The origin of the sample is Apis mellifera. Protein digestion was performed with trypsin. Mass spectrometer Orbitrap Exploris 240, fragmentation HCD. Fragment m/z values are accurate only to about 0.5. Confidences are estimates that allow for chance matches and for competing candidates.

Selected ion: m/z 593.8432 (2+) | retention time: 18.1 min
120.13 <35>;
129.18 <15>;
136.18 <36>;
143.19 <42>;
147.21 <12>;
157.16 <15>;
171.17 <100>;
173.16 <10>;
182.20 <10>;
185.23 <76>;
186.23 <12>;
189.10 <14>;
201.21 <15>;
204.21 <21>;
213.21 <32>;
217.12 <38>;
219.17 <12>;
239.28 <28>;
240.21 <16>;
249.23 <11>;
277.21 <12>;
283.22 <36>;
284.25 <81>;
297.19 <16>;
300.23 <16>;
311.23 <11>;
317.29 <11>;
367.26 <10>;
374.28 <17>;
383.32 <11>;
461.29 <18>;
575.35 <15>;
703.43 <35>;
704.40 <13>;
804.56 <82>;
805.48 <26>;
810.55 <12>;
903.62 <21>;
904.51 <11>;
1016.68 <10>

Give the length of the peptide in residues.
Number of residues: 13.

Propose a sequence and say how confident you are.
1) VALVTGANSGIGK - 0.99

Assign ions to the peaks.
b2 171.17
y9 804.56
b3 284.25
a2 143.19
y8 703.43
y9 13C 805.48
y2 204.21
y10 903.62
y5 461.29
y4 374.28
y3-17 300.23
y6 575.35
y1-18 129.18
y8 13C 704.40
y1 147.21
y3 317.29
b4 383.32
y10 13C 904.51
y11 1016.68

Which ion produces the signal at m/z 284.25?
mz=284.25; ion=b3; description=the first 3 residues (VAL), charge 1+

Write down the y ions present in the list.
y1, y2, y3, y4, y5, y6, y8, y9, y10 and y11.

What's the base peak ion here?
For m/z 171.17, the assignment is b2: the first 2 residues (VA), charge 1+.